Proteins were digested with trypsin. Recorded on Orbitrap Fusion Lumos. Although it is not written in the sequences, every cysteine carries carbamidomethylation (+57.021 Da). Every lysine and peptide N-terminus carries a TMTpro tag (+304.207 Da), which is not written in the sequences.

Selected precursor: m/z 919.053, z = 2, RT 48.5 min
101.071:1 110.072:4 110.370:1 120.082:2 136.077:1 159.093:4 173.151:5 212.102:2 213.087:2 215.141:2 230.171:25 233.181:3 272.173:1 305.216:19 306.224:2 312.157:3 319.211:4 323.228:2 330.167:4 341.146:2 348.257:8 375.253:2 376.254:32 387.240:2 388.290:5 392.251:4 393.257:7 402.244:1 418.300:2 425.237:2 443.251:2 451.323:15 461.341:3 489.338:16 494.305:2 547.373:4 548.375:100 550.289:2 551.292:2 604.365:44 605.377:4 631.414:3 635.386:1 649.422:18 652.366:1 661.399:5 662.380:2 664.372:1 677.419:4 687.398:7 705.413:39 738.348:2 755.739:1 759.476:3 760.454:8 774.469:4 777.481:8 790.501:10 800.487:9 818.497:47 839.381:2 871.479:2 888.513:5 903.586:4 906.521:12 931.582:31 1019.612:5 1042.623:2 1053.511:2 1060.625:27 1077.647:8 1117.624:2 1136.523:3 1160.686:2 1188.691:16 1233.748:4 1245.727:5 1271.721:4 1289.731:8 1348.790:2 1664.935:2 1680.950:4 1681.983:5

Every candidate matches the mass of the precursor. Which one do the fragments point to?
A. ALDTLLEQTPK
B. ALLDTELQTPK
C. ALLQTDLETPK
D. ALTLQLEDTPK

ALDTLLEQTPK (A). Count the b and y ions that match: 16 for A, 12 for B, 8 for C and 8 for D.

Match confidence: 99%
Peak labels:
  101.071 immonium Q
  215.141 internal TL
  305.216 intact tag
  312.157 internal LDT-H2O
  330.167 internal LDT
  348.257 a1
  376.254 b1
  443.251 internal LDTL
  451.323 y1
  461.341 a2
  489.338 b2
  548.375 y2
  604.365 b3
  631.414 y3-H2O
  649.422 y3
  677.419 a4
  687.398 b4-H2O
  705.413 b4
  759.476 y4-H2O
  760.454 y4-NH3
  777.481 y4
  790.501 a5
  800.487 b5-H2O
  818.497 b5
  888.513 y5-H2O
  903.586 a6
  906.521 y5
  931.582 b6
  1019.612 y6
  1042.623 b7-H2O
  1060.625 b7
  1160.686 a8
  1188.691 b8
  1233.748 y8
  1271.721 b9-H2O
  1289.731 b9